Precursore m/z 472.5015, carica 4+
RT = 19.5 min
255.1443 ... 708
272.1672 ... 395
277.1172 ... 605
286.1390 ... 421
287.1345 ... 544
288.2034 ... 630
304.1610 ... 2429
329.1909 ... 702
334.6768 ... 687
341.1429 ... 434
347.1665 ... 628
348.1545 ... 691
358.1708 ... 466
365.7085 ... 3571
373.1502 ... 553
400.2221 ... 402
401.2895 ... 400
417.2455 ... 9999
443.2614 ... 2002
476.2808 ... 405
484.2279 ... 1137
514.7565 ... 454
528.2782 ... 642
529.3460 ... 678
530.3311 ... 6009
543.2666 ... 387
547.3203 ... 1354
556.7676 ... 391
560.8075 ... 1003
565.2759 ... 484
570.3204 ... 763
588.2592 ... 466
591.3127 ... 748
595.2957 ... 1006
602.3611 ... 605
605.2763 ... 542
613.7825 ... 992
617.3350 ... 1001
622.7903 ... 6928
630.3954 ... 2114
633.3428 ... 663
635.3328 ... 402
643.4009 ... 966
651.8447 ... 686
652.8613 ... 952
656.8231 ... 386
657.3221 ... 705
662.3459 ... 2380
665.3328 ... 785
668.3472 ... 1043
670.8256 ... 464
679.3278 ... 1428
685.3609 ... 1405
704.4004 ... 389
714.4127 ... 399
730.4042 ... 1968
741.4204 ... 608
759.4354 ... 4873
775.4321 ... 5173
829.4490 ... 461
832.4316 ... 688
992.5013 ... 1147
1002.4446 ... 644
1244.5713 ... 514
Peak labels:
ion	m/z
y(2)	304.1610
y(3)	417.2455
y(4)	530.3311
b(3)	358.1708
b(5)	528.2782
b(6)	657.3221
b(9)++	514.7565
b(10)++	565.2759
b(11)	1244.5713
b(11)++	622.7903
b(12)++	679.3278
y(2)-NH3	287.1345
y(3)-NH3	400.2221
y(6)-NH3	741.4204
b(3)-NH3	341.1429
b(10)-NH3++	556.7676
b(11)-H2O++	613.7825
b(12)-NH3++	670.8256
int DGL	286.1390
ID: NKDGLEKNETDIILER [firm, 99%]
Modifications: none | Theoretical neutral mass: 1885.9745 Da | Error: +1.3 ppm | Share of listed intensity explained: 41% | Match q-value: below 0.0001 | Order not fixed by the main ion series: N1-D3, G4-L5, K7-E9, E15-R16
Further peaks fit a co-eluting peptide: LALKYDAISPQAK [z=3] - y(4) 443.2614, b(6) 704.4004, y(7) 714.4127, b(7) 775.4321, y(9) 992.5013

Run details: In terms of species, the sample is from Myxococcus xanthus. Experimental condition: material: cells; treatment: biotin 100 µM and cephalexin 35 µg/ml; time: 4 h; medium: 1% CTT liquid medium; extract: streptavidin enrichment of biotinylated proteins, on-bead tryptic digest. Digestion protease: trypsin. Instrument: Orbitrap Exploris 480 (fragmentation by HCD).